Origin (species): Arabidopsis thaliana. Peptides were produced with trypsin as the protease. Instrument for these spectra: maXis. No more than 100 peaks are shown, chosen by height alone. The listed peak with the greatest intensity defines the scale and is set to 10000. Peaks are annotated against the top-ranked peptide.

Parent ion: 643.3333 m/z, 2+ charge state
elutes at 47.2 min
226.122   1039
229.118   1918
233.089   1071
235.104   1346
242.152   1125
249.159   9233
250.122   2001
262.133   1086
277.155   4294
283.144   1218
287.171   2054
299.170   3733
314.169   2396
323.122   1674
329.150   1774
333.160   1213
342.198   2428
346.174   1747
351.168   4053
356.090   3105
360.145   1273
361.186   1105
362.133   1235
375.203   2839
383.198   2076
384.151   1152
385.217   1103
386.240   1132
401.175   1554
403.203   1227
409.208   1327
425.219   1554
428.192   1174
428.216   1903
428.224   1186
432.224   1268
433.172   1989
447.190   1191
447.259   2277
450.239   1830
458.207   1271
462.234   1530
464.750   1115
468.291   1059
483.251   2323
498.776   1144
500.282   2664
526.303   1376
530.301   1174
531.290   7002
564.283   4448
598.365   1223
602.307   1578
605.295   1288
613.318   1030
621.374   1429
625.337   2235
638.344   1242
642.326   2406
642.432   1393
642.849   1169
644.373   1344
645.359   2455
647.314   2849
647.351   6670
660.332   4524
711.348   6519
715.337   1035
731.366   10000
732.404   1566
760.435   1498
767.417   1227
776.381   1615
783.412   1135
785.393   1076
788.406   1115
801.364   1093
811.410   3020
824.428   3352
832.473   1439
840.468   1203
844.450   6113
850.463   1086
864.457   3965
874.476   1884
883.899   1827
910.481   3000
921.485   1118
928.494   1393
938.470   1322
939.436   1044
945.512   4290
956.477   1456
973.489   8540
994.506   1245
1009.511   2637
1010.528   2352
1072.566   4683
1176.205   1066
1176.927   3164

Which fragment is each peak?
a2 249.159; b2 277.155; y3-CH4SO 287.171; y3-H2O 333.160; y3 351.168; y4-CH4SO 386.240; y4-H2O 432.224; y4 450.239; b4 462.234; y5-CH4SO 500.282; y5 564.283; y6-CH4SO 647.351; y6 711.348; y7-CH4SO 760.435; y7 824.428; y8-CH4SO 874.476; y8 938.470; y9-CH4SO 945.512; y9 1009.511

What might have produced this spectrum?
YLANLFNVM[+15.9949]GK [confident]
Probable co-eluting peptide: VLVELAELQDR (2+), giving y4 531.290; y5 660.332; y6 731.366; y7 844.450; y8 973.489; y9 1072.566